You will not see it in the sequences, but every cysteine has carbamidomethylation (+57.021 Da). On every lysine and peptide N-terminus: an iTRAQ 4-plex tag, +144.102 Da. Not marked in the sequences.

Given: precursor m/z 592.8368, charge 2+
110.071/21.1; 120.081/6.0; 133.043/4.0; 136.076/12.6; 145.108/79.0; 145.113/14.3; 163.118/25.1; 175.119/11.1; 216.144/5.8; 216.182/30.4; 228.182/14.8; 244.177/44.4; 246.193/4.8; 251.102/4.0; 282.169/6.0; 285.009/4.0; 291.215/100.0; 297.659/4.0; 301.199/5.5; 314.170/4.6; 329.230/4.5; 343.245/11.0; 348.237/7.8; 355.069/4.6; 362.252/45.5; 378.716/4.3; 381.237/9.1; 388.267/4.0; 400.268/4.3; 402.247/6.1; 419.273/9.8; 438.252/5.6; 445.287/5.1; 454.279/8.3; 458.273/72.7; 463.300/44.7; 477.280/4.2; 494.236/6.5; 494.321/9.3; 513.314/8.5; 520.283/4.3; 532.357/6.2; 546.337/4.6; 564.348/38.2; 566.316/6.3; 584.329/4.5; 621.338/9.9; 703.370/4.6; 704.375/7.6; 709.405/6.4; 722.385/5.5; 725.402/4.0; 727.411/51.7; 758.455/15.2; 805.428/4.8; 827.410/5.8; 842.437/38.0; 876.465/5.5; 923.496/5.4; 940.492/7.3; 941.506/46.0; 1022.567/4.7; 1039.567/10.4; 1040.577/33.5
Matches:
1) VVDYTTAK | very likely, 90%
Modifications: only the fixed ones
Molecular formula: C48[13C]6H89N11[15N]2O16
Precursor mass error: -8.6 ppm
Intensity explained: 67%
Bond coverage: 7 of 7
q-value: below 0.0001
Source protein: Ras-related protein Rab-1A (Rab1a, P62821)
Taxon: Mus musculus
Order not shown by the fragments: none
Peaks accounted for: immonium Y = 136.076, intact tag = 145.108, a1 = 216.182, b1 = 244.177, y1 = 291.215, b2 = 343.245, y2 = 362.252, y3-H2O = 445.287, b3 = 458.273, y3 = 463.300, y4-H2O = 546.337, y4 = 564.348, precursor-NH3++ = 584.329, b4 = 621.338, b5-H2O = 704.375, y5-H2O = 709.405, b5 = 722.385, y5 = 727.411, b6-H2O = 805.428, y6 = 842.437, b7-H2O = 876.465, y7-H2O = 923.496, y7 = 941.506

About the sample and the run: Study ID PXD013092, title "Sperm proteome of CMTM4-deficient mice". The sample was sourced from Mus musculus. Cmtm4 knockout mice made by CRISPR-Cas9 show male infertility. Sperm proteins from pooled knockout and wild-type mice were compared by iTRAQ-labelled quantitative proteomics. The sample: material: sperm; itraq mix: Cmtm4 knockout and wild type. The sample was digested using trypsin. Measurements were performed with Q Exactive as the instrument.